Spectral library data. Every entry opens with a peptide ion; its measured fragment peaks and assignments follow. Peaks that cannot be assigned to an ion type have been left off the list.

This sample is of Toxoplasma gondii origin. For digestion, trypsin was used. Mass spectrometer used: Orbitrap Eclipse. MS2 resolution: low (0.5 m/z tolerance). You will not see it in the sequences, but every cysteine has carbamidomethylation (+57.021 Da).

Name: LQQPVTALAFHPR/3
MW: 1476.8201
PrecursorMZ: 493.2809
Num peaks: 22
110.06 26 imm(H)
120.11 43 imm(F)
157.13 44 y1-H2O
175.14 39 y1
225.14 29 b2-NH3
242.11 83 b2
272.19 42 y2
325.29 21 b6-H2O++
391.28 32 y3-H2O
409.34 49 y3
457.08 32 y8++
556.33 41 y4
566.50 24 b5
627.33 100 y5
628.38 26 y5 iso1
740.54 53 y6
741.54 25 y6 iso1
811.52 38 y7
812.46 21 y7 iso1
912.58 74 y8
913.61 33 y8 iso1
1011.68 27 y9
Reliability: near certain, 99%

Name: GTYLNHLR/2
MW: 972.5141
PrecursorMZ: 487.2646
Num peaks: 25
86.03 14 imm(L/I)
131.07 15 a2
136.10 100 imm(Y)
159.07 10 b2
175.15 17 y1
270.27 9 y2-H2O or y4++
288.20 15 y2
304.16 30 b3-H2O
322.20 6 b3
326.89 13 y5++
408.23 22 y3-NH3 or y6++
425.33 21 y3
426.33 8 y3 iso1
458.88 9 y7++
478.53 17 precursor-H2O++
522.29 17 y4-NH3
523.30 6 y4-NH3 iso1
539.34 69 y4
635.37 7 y5-NH3
636.45 4 y5-NH3 iso1
652.48 62 y5
653.48 21 y5 iso1
798.54 5 y6-NH3
815.55 41 y6
816.54 19 y6 iso1
Reliability: near certain, 99%

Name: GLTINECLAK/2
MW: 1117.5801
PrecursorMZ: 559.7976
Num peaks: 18
86.08 100 imm(L/I)
143.08 75 a2
147.09 15 y1
171.15 39 b2
218.24 13 y2
244.06 8 a3
254.20 27 b3-H2O
272.18 22 b3
424.30 8 y7++
491.32 22 y4
550.84 18 precursor-H2O++
620.39 15 y5
734.44 99 y6
735.44 36 y6 iso1
847.53 34 y7
848.52 12 y7 iso1
948.53 44 y8
949.54 13 y8 iso1
Reliability: near certain, 99%

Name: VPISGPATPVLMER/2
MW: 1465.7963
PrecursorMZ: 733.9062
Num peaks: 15
169.09 49 a2
175.18 76 y1
197.13 47 b2
282.17 39 a3
454.38 47 b5
684.64 100 y13++
723.51 75 b8
725.25 77 precursor-H2O++
744.50 39 y6
845.60 45 y7
1013.59 55 y9
1014.58 44 y9 iso1
1070.73 49 y10
1157.73 89 y11
1158.71 45 y11 iso1
Reliability: near certain, 99%

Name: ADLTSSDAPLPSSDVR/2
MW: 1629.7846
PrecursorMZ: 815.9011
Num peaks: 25
175.18 12 y1
187.10 16 b2
272.23 11 a3
274.18 37 y2
300.16 10 b3
373.19 9 a4
401.19 12 b4
470.21 9 b5-H2O
660.39 69 y6
661.30 25 y6 iso1
690.29 10 b7
743.43 12 b8-H2O
761.53 18 b8
806.80 15 precursor-H2O++
870.54 100 y8
871.58 30 y8 iso1
941.53 46 y9
942.65 18 y9 iso1
1056.51 32 y10
1057.65 13 y10 iso1
1143.66 27 y11
1144.67 18 y11 iso1
1230.76 28 y12
1231.76 22 y12 iso1
1331.72 13 y13
Reliability: near certain, 99%

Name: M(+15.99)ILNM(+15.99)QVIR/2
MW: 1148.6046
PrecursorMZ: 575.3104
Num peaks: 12
86.09 51 imm(L/I)
175.17 32 y1
233.16 100 a2
261.08 22 b2
288.28 13 y2
374.26 21 b3
662.34 12 y5
763.43 11 b6
776.51 47 y6
777.48 17 y6 iso1
889.62 49 y7
890.56 32 y7 iso1
Reliability: near certain, 99%